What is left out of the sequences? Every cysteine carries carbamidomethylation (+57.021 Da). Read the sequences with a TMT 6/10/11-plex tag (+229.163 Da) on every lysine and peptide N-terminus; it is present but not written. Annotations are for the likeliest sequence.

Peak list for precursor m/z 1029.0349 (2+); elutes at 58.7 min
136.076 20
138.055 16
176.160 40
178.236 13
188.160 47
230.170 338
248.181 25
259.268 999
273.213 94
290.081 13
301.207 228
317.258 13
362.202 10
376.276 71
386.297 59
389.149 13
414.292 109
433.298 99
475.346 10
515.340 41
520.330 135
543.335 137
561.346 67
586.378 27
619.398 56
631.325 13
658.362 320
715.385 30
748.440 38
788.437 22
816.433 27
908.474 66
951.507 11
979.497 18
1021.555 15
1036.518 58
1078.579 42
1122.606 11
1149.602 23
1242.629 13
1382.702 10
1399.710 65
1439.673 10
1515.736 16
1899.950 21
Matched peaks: Y immonium 136.076 | intact tag 230.170 | a1 273.213 | CE internal 290.081 | b1 301.207 | y1 376.276 | a2 386.297 | CEV internal 389.149 | b2 414.292 | y2 433.298 | a3 515.340 | y3 520.330 | b3 543.335 | y4 619.398 | b4 658.362 | b5 715.385 | y5 748.440 | a6 788.437 | b6 816.433 | y6 908.474 | a7 951.507 | b7 979.497 | y7 1021.555 | b8 1036.518 | y8 1078.579 | b9 1149.602 | y11 1399.710
Hits:
1. AIEN[+0.9840]GTYGICEVSGK (secure)
Chemical formula: C83[13C]8H147N19[15N]2O30S | Calculated monoisotopic mass: 2056.0553 Da | Bonds covered: 14 of 14 | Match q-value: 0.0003 | Protein match: Uncharacterized protein YteA (yteA, P42408) | Observed mass: 2056.055 Da

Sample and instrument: The sample material stems from Bacillus subtilis PY79. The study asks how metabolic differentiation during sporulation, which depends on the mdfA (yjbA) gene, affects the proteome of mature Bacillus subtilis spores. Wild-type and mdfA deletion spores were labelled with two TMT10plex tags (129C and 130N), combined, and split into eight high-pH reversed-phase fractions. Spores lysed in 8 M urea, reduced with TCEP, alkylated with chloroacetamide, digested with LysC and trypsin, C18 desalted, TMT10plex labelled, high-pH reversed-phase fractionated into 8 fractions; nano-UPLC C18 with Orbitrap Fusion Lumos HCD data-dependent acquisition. Experimental condition: strain: PY79; material: mature spores; extract: high pH reversed-phase peptide fraction; fraction: 2. Proteins were subjected to digestion with trypsin.